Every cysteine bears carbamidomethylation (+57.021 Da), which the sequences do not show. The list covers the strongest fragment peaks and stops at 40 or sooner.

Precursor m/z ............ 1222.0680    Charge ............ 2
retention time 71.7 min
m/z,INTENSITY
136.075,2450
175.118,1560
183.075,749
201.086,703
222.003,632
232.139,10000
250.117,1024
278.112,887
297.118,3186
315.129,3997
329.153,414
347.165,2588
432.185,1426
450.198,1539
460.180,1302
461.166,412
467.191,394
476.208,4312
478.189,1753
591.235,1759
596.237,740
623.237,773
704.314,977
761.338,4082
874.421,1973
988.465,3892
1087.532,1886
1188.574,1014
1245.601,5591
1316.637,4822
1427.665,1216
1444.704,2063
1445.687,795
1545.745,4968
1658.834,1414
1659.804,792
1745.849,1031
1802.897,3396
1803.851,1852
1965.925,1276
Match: EANYYGSLTQAGTVNLGLDEN[+0.9840]GR 0.99
Calculated mass: 2442.1299 Da | Mass error: -3.5 ppm | Share of listed intensity explained: 92% | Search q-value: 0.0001 | Source protein: Inositol-3-phosphate synthase 1 (Isyna1, Q9JHU9) | Species: Mus musculus | Order taken from the database: E1-A2
Ions assigned: y1 = 175.118, y2 = 232.139, y3 = 347.165, y4 = 476.208, y5 = 591.235, y6 = 704.314, y7 = 761.338, y8 = 874.421, y9 = 988.465, y10 = 1087.532, y11 = 1188.574, y12 = 1245.601, y13 = 1316.637, y14 = 1444.704, y15 = 1545.745, y16 = 1658.834, y17 = 1745.849, y18 = 1802.897, y19 = 1965.925, b2 = 201.086, b3 = 315.129, b4 = 478.189, y3-H2O = 329.153, y14-NH3 = 1427.665, b2-H2O = 183.075, b3-H2O = 297.118, b4-H2O = 460.180, b4-NH3 = 461.166, b5-H2O = 623.237, a4 = 450.198, int(NY-CO) = 250.117, int(NY) = 278.112, immonium Y = 136.075

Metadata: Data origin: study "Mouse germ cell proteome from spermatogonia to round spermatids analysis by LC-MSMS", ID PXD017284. The origin of the sample is Mus musculus. Recorded for this sample: material: male germ cells; fraction: fraction 1. enzyme=trypsin. The spectra come from Q Exactive HF, and fragmentation was by HCD.